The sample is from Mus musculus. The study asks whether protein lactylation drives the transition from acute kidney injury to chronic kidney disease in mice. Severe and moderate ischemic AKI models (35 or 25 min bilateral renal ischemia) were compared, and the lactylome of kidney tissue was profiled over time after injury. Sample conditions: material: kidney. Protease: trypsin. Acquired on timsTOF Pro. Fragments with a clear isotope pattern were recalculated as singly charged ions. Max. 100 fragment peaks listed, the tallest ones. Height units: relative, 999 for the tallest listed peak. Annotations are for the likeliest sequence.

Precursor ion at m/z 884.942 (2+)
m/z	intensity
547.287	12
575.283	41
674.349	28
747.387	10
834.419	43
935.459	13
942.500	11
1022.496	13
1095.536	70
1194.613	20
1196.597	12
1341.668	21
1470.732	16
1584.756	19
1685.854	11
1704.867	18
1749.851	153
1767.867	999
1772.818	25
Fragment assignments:
m/z 747.39: y5
m/z 834.42: y6 +S
m/z 1095.54: y8 +NF
m/z 1341.67: y10 +FV
m/z 1584.76: y12 +DQ
m/z 575.28: b5
m/z 674.35: b6 +V
m/z 935.46: b8 +NF
m/z 1022.50: b9 +S
m/z 547.29: a5
Peptide candidates:
- ALDQFVNFSEQK(+86.04)EK, 40%
Neutral mass: 1767.869 Da